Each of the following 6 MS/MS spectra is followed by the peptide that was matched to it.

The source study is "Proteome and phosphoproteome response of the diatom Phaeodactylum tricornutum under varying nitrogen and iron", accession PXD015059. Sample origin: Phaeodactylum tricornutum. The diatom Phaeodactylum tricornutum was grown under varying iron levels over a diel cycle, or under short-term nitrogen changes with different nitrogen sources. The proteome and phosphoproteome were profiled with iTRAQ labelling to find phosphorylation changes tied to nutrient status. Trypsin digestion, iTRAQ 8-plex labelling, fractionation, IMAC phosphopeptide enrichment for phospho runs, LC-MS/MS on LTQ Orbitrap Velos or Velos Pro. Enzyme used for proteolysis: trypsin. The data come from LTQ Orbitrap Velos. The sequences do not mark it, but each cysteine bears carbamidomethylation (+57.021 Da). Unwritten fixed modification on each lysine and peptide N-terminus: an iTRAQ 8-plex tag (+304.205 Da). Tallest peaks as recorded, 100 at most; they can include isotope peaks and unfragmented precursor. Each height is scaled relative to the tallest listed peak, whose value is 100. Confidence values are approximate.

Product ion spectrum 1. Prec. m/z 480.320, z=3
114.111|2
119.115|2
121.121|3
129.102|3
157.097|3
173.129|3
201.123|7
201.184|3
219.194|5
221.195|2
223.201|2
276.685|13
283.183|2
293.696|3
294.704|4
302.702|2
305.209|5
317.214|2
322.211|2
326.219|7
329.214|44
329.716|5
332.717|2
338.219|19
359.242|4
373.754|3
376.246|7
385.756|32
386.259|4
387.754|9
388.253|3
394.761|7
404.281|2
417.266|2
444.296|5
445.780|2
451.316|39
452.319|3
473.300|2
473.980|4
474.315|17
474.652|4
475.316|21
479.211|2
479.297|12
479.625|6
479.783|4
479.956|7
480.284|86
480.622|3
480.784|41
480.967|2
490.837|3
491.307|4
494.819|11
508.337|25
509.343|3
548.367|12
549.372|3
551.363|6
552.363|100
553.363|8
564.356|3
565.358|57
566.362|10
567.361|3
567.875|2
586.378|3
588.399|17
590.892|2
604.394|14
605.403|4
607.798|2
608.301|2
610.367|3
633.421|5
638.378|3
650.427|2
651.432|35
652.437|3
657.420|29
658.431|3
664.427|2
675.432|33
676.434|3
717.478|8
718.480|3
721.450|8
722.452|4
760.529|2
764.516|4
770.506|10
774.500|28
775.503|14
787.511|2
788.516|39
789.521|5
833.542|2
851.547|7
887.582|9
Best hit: AVISLVTK
Est. probability: 99%
Other possibilities: nothing close
Monoisotopic mass: 1437.9380 Da
Assignments: y1 at 451.316 | y2 at 552.363 | y2++ at 276.685 | y3 at 651.432 | y3++ at 326.219 | y4 at 764.516 | y5 at 851.547 | b1 at 376.246 | b2 at 475.316 | b3 at 588.399 | b4 at 675.432 | b5 at 788.516 | b6 at 887.582 | y3-H2O at 633.421 | y3-H2O++ at 317.214 | y4-H2O++ at 373.754 | y5-H2O at 833.542 | b4-H2O at 657.420 | b5-H2O at 770.506 | precursor-H2O+++ at 474.315 | internal IS-CO at 173.129 | internal IS at 201.123 | cleaved tag at 305.209 | tag reporter at 114.111 | tag reporter at 119.115 | tag reporter at 121.121 | y1 13C at 452.319 | precursor-H2O+++ 13C at 474.652 | y2 13C at 553.363 | y3 13C at 652.437 | b4 13C at 676.434 | b5 13C at 789.521

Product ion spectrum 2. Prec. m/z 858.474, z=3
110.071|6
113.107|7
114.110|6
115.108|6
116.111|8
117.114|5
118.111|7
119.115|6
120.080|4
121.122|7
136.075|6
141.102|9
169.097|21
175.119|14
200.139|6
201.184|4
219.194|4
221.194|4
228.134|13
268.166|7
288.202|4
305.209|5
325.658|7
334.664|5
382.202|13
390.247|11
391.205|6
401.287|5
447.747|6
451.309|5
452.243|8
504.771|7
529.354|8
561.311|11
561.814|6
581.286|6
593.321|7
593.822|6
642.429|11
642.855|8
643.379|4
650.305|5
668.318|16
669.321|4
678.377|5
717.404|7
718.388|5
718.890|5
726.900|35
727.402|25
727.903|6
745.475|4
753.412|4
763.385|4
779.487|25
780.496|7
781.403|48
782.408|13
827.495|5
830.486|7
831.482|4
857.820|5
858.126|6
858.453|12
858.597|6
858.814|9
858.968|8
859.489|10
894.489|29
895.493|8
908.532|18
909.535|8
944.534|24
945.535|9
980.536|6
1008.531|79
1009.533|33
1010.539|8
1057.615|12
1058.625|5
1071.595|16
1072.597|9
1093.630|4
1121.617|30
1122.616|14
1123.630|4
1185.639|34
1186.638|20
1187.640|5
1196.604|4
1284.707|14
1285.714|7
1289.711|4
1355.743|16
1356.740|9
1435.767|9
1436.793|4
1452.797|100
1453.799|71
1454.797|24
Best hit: M[Oxidation]ESLLNIPAVNYEHLQLLR
Est. probability: 99%
Other possibilities: nothing close
Monoisotopic mass: 2572.3990 Da
Assignments: y1 at 175.119 | y2 at 288.202 | y3 at 401.287 | y5 at 642.429 | y6 at 779.487 | y6++ at 390.247 | y7 at 908.532 | y8 at 1071.595 | y9 at 1185.639 | y9++ at 593.321 | y10 at 1284.707 | y10++ at 642.855 | y11 at 1355.743 | y11++ at 678.377 | y12 at 1452.797 | y12++ at 726.900 | b1 at 452.243 | b2 at 581.286 | b3 at 668.318 | b4 at 781.403 | b5 at 894.489 | b6 at 1008.531 | b7 at 1121.617 | b9 at 1289.711 | y12-NH3 at 1435.767 | y12-NH3++ at 718.388 | y16-H2O++ at 944.534 | b3-H2O at 650.305 | b4-CH4SO at 717.404 | b4-H2O at 763.385 | b5-CH4SO at 830.486 | b7-CH4SO at 1057.615 | a4 at 753.412 | a6 at 980.536 | internal PA-CO at 141.102 | internal PA at 169.097 | internal LN-CO at 200.139 | internal LN at 228.134 | internal PAV at 268.166 | immonium H at 110.071 | immonium Y at 136.075 | tag reporter at 113.107 | tag reporter at 114.110 | tag reporter at 115.108 | tag reporter at 116.111 | tag reporter at 117.114 | tag reporter at 118.111 | tag reporter at 119.115 | tag reporter at 121.122 | y9++ 13C at 593.822 | b3 13C at 669.321 | y12-NH3++ 13C at 718.890 | y12++ 13C at 727.402 | y12++ 13C2 at 727.903 | y6 13C at 780.496 | b4 13C at 782.408 | b5-CH4SO 13C at 831.482 | b5 13C at 895.493 | y7 13C at 909.535 | b6 13C at 1009.533 | b6 13C2 at 1010.539 | b7-CH4SO 13C at 1058.625 | y8 13C at 1072.597 | b7 13C at 1122.616 | y9 13C at 1186.638 | y9 13C2 at 1187.640 | y10 13C at 1285.714 | y11 13C at 1356.740 | y12 13C at 1453.799 | y12 13C2 at 1454.797

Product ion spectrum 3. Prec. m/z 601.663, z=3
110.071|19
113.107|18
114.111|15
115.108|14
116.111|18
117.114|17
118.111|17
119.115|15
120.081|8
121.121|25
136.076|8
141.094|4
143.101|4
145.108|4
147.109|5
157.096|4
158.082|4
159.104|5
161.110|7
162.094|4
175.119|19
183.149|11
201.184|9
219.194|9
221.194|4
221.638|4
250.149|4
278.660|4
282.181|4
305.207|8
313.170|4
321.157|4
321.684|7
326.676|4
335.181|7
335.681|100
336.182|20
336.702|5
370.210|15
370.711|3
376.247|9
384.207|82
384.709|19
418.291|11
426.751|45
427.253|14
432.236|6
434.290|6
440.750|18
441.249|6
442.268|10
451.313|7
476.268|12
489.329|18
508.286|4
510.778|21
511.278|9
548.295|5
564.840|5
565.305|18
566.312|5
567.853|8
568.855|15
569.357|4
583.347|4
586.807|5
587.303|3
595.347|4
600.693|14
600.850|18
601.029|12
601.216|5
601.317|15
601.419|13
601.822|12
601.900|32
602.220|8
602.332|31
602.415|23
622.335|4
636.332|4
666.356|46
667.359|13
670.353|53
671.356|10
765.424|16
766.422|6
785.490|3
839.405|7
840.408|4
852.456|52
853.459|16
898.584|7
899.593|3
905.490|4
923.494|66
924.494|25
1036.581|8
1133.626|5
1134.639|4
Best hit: HGGNPLASVTGGLYR
Est. probability: 99%
Other possibilities: nothing close
Monoisotopic mass: 1801.9742 Da
Assignments: y1 at 175.119 | y4 at 508.286 | y5 at 565.305 | y6 at 666.356 | y7 at 765.424 | y8 at 852.456 | y9 at 923.494 | y10 at 1036.581 | y11 at 1133.626 | b1 at 442.268 | b1++ at 221.638 | b2++ at 250.149 | b3++ at 278.660 | b4 at 670.353 | b4++ at 335.681 | b5++ at 384.207 | b6++ at 440.750 | b7++ at 476.268 | y2-NH3 at 321.157 | y9-H2O at 905.490 | b4-H2O++ at 326.676 | b6-NH3++ at 432.236 | b8-H2O++ at 510.778 | internal PLA at 282.181 | immonium H at 110.071 | immonium Y at 136.076 | tag reporter at 113.107 | tag reporter at 114.111 | tag reporter at 115.108 | tag reporter at 116.111 | tag reporter at 117.114 | tag reporter at 118.111 | tag reporter at 119.115 | tag reporter at 121.121 | b4++ 13C at 336.182 | b5++ 13C at 384.709 | b6++ 13C at 441.249 | b8-H2O++ 13C at 511.278 | y5 13C at 566.312 | y6 13C at 667.359 | b4 13C at 671.356 | y7 13C at 766.422 | y8 13C at 853.459 | y9 13C at 924.494 | y11 13C at 1134.639

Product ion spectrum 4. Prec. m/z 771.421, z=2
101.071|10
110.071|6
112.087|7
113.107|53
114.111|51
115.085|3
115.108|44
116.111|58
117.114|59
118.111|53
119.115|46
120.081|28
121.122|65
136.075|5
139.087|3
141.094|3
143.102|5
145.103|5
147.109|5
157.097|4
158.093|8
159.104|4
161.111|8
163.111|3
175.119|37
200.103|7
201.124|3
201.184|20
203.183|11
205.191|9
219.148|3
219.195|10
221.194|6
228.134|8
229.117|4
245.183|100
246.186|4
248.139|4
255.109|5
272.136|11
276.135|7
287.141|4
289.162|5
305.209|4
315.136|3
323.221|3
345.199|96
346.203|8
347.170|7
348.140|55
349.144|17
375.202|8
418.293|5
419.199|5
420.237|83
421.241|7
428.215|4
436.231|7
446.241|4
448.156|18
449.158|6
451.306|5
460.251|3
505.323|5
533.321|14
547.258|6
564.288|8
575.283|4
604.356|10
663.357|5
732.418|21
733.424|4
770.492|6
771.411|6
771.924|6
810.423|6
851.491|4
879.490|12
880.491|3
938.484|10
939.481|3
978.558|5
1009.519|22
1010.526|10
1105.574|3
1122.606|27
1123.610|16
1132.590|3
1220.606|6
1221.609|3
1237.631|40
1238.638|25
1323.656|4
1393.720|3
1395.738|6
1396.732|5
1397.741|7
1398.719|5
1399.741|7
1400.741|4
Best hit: DIAQFVQFNR
Est. probability: 99%
Other possibilities: nothing close
Monoisotopic mass: 1540.8305 Da
Assignments: y1 at 175.119 | y2 at 289.162 | y3 at 436.231 | y4 at 564.288 | y5 at 663.357 | y6 at 810.423 | y7 at 938.484 | y8 at 1009.519 | y9 at 1122.606 | b1 at 420.237 | b2 at 533.321 | b3 at 604.356 | b4 at 732.418 | b5 at 879.490 | b6 at 978.558 | y1-NH3 at 158.093 | y2-NH3 at 272.136 | y3-NH3 at 419.199 | y4-NH3 at 547.258 | y9-NH3 at 1105.574 | a2 at 505.323 | a5 at 851.491 | internal AQF at 347.170 | internal QFV at 375.202 | internal AQFV at 446.241 | immonium Q at 101.071 | immonium R-NH3 at 112.087 | tag reporter at 113.107 | tag reporter at 114.111 | tag reporter at 115.108 | tag reporter at 116.111 | tag reporter at 117.114 | tag reporter at 118.111 | tag reporter at 119.115 | tag reporter at 121.122 | b1 13C at 421.241 | b4 13C at 733.424 | b5 13C at 880.491 | y7 13C at 939.481 | y8 13C at 1010.526 | y9 13C at 1123.610

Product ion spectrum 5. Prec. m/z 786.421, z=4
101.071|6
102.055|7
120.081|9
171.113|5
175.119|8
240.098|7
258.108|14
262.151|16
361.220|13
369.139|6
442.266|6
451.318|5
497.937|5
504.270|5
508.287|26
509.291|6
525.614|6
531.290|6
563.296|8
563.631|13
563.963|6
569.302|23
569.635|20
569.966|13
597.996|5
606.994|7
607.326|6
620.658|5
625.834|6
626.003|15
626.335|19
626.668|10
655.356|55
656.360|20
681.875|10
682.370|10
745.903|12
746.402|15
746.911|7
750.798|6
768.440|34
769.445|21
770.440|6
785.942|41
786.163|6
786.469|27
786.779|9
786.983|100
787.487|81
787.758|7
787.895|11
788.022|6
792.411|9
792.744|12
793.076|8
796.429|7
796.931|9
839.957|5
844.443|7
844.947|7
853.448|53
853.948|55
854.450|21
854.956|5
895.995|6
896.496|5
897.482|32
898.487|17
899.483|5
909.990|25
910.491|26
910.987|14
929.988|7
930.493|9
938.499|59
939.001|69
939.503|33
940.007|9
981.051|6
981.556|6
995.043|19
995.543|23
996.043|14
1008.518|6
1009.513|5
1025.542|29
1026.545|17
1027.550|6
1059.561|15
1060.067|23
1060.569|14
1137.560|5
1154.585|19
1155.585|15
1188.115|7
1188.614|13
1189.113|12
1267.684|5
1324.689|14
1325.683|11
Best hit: HLGLNTDHGIQTNIGLEQEIFFVSR
Est. probability: 99%
Other possibilities: nothing close
Monoisotopic mass: 3141.6514 Da
Assignments: y1 at 175.119 | y2 at 262.151 | y3 at 361.220 | y4 at 508.287 | y5 at 655.356 | y6 at 768.440 | y7 at 897.482 | y8 at 1025.542 | y9 at 1154.585 | y11 at 1324.689 | y22+++ at 844.443 | b1 at 442.266 | b10++ at 681.875 | b11++ at 745.903 | b12++ at 796.429 | b12+++ at 531.290 | b13++ at 853.448 | b13+++ at 569.302 | b14++ at 909.990 | b14+++ at 606.994 | b15++ at 938.499 | b15+++ at 626.003 | b16++ at 995.043 | b17++ at 1059.561 | b19++ at 1188.115 | b19+++ at 792.411 | y8-NH3 at 1008.518 | y8-H2O++ at 504.270 | y9-NH3 at 1137.560 | b15-NH3++ at 929.988 | internal LG at 171.113 | internal EQ-H2O at 240.098 | internal EQ at 258.108 | immonium Q at 101.071 | immonium E at 102.055 | y4 13C at 509.291 | b13+++ 13C at 569.635 | b13+++ 13C2 at 569.966 | b14+++ 13C at 607.326 | b15+++ 13C at 626.335 | b15+++ 13C2 at 626.668 | y5 13C at 656.360 | b11++ 13C at 746.402 | y6 13C at 769.445 | b19+++ 13C at 792.744 | b19+++ 13C2 at 793.076 | b12++ 13C at 796.931 | b13++ 13C at 853.948 | b13++ 13C2 at 854.450 | b13++ 13C3 at 854.956 | y7 13C at 898.487 | y7 13C2 at 899.483 | b14++ 13C at 910.491 | b14++ 13C2 at 910.987 | b15-NH3++ 13C at 930.493 | b15++ 13C at 939.001 | b15++ 13C2 at 939.503 | b15++ 13C3 at 940.007 | b16++ 13C at 995.543 | b16++ 13C2 at 996.043 | y8-NH3 13C at 1009.513 | y8 13C at 1026.545 | y8 13C2 at 1027.550 | b17++ 13C at 1060.067 | b17++ 13C2 at 1060.569 | y9 13C at 1155.585 | b19++ 13C at 1188.614 | b19++ 13C2 at 1189.113 | y11 13C at 1325.683

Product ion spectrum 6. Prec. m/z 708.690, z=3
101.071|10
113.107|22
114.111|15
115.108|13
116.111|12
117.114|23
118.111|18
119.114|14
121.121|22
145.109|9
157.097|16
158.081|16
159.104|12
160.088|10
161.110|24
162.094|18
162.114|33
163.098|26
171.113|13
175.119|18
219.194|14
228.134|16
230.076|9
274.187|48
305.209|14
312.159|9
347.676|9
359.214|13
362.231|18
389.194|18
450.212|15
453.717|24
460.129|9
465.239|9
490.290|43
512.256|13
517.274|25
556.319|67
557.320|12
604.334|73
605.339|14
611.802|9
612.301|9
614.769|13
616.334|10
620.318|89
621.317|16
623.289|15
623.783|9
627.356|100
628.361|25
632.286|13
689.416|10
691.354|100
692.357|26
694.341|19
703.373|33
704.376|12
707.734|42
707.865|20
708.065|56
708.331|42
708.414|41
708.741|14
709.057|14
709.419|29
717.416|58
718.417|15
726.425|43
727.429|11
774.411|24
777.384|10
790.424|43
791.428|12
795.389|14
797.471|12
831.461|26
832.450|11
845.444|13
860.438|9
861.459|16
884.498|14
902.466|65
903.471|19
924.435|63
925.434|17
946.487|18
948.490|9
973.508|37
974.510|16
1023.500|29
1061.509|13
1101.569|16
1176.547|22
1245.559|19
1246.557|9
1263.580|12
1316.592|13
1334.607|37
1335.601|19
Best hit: GQNLNDDDSAVAGLQM[Oxidation]R
Est. probability: 90%
Other possibilities: nothing close
Monoisotopic mass: 2123.0220 Da
Assignments: y1 at 175.119 | y3 at 450.212 | y5 at 620.318 | y6 at 691.354 | y7 at 790.424 | y8 at 861.459 | y9 at 948.490 | b1 at 362.231 | b2 at 490.290 | b3 at 604.334 | b4 at 717.416 | b5 at 831.461 | b6 at 946.487 | b7 at 1061.509 | b8 at 1176.547 | b9 at 1263.580 | b10 at 1334.607 | y5-CH4SO at 556.319 | y6-CH4SO at 627.356 | y7-CH4SO at 726.425 | y9-CH4SO at 884.498 | b9-H2O at 1245.559 | b10-H2O at 1316.592 | internal VAG at 228.134 | internal NDDD at 460.129 | immonium Q at 101.071 | tag reporter at 113.107 | tag reporter at 114.111 | tag reporter at 115.108 | tag reporter at 116.111 | tag reporter at 117.114 | tag reporter at 118.111 | tag reporter at 119.114 | tag reporter at 121.121 | y5-CH4SO 13C at 557.320 | b3 13C at 605.339 | y5 13C at 621.317 | y6-CH4SO 13C at 628.361 | y6 13C at 692.357 | b4 13C at 718.417 | y7-CH4SO 13C at 727.429 | y7 13C at 791.428 | b9-H2O 13C at 1246.557 | b10 13C at 1335.601